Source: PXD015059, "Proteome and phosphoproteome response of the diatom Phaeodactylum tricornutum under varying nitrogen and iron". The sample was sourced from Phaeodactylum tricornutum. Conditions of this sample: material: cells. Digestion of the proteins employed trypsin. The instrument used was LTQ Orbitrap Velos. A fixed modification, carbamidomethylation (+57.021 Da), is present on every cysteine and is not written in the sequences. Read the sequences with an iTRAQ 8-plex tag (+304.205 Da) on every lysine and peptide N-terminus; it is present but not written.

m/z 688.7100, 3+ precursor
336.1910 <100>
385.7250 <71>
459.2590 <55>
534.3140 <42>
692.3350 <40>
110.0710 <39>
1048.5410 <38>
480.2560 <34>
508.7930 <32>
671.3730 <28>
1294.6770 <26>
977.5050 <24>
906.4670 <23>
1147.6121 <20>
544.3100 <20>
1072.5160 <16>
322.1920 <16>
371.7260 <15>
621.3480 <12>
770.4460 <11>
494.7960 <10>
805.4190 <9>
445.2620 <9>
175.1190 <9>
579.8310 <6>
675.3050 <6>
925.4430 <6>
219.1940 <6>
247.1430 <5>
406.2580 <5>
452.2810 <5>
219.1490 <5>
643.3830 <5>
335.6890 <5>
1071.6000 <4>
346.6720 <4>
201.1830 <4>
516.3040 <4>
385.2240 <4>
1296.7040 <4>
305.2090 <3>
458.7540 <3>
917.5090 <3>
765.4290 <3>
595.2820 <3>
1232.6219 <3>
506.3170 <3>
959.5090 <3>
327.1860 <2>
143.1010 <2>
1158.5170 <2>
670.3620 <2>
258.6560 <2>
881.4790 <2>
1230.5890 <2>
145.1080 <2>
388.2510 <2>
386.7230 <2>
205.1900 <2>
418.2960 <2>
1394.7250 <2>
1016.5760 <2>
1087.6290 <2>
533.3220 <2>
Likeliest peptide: TQHVFVAATLPDFGTR
Estimated confidence: 0.99
Runners-up: none close
Modifications: only the fixed ones
Mass error: -1.2 ppm
Matched intensity: 82%
Bonds covered: 13 of 15
Residues whose order the peaks leave open: F13-T15
Annotated peaks: 175.1190: y1, 480.2560: y4, 595.2820: y5, 692.3350: y6, 346.6720: y6^2, 805.4190: y7, 906.4670: y8, 977.5050: y9, 1048.5410: y10, 1147.6121: y11, 1294.6770: y12, 406.2580: b1, 534.3140: b2, 671.3730: b3, 336.1910: b3^2, 770.4460: b4, 385.7250: b4^2, 917.5090: b5, 459.2590: b5^2, 1016.5760: b6, 508.7930: b6^2, 1087.6290: b7, 544.3100: b7^2, 579.8310: b8^2, 675.3050: y6-17, 516.3040: b2-18, 327.1860: b3-18^2, 621.3480: b9-18^2, 506.3170: a2, 643.3830: a3, 219.1490: VF-28 internal, 247.1430: VF internal, 110.0710: H immonium